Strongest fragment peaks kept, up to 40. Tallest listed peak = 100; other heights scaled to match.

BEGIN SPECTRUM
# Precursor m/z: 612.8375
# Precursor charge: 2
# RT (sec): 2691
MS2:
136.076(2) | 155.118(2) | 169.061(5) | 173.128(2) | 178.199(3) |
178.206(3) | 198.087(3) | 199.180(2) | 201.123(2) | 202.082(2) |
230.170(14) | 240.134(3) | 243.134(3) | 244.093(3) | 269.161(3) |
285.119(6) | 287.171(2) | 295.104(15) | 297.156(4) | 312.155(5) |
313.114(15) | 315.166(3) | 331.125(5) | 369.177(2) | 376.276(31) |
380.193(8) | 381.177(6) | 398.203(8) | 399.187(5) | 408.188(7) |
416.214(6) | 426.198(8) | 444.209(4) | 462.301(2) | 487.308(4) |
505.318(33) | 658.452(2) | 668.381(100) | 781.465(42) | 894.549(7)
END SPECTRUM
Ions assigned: 136.076 immonium Y, 169.061 b2-H2O, 173.128 int. SL-CO, 201.123 int. SL, 202.082 int. GGS, 230.170 cleaved tag, 244.093 b3, 313.114 b4-H2O, 315.166 int. GGSL, 331.125 b4, 376.276 y1, 416.214 a5, 426.198 b5-H2O, 444.209 b5, 487.308 y2-H2O, 505.318 y2, 668.381 y3, 781.465 y4, 894.549 y5
Match: EGGSLIYEK[TMT6plex]
Match confidence: confident, 99%
PTMs: a TMT 6/10/11-plex tag on K9; Precursor error: +0.3 ppm; Matched intensity: 75%; Bonds covered: 6 of 8; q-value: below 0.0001; Protein match: Sodium-coupled neutral amino acid transporter 4 (Slc38a4, Q8R1S9); Neutral mass: 1223.660 Da

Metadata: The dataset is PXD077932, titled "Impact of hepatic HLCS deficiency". This one is from Mus musculus. Sample conditions: run type: fraction series; material: liver; genotype: Hlcs floxed; time: 24 h fasted; tmt mix: eGFP-injected control and iCre-injected Hlcs liver knockout; fraction: 24. The protease used was trypsin. Acquired on Orbitrap Fusion Lumos with HCD.